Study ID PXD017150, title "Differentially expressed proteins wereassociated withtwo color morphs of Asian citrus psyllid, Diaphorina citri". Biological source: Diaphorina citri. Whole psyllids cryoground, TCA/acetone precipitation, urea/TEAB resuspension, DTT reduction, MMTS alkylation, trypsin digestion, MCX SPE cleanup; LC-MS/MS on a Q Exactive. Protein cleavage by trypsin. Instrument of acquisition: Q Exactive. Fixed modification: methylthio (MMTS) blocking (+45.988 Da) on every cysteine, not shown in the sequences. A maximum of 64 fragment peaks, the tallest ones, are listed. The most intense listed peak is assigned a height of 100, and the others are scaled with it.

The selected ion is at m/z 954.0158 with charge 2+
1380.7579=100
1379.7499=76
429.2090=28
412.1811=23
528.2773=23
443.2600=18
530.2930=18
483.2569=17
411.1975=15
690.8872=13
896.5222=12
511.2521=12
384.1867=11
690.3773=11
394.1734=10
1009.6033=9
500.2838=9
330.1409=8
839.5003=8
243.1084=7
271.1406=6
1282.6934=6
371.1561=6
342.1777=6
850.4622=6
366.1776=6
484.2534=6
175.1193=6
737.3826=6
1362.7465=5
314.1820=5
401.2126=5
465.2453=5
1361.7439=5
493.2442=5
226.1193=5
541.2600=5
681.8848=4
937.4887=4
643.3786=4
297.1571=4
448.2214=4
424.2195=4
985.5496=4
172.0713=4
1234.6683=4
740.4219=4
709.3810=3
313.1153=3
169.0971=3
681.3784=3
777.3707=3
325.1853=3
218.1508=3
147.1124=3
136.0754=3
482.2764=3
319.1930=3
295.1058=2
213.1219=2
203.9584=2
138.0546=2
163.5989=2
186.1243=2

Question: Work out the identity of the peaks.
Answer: 147.1124 is y1 +K | 218.1508 is y2 +A | 443.2600 is y4 +PQ | 530.2930 is y5 +S | 643.3786 is y6 +I | 839.5003 is y8 +PV | 896.5222 is y9 +G | 1009.6033 is y10 +L | 1282.6934 is y13 +GTD | 1379.7499 is y14 +P | 690.3773 is y14 2+ | 429.2090 is b5 | 528.2773 is b6 +V | 1361.7439 is y14-H2O | 681.3784 is y14-H2O 2+ | 169.0971 is b2-H2O | 297.1571 is b4-H2O | 411.1975 is b5-H2O | 412.1811 is b5-NH3 | 511.2521 is b6-NH3 | 401.2126 is a5 | 500.2838 is a6 | 172.0713 is internal GN | 226.1193 is internal PQ | 243.1084 is internal AGN | 271.1406 is internal GNV | 330.1409 is internal SAGN | 342.1777 is internal AGNV | 371.1561 is internal PGTD | 384.1867 is internal SPQA | 541.2600 is internal PGTDLG | 681.8848 is y14-H2O 2+ isotope | 1362.7465 is y14-H2O isotope | 1380.7579 is y14 isotope

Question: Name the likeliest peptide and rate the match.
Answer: VSAGNVPGTDLGPVISPQAK
Confidence: very strong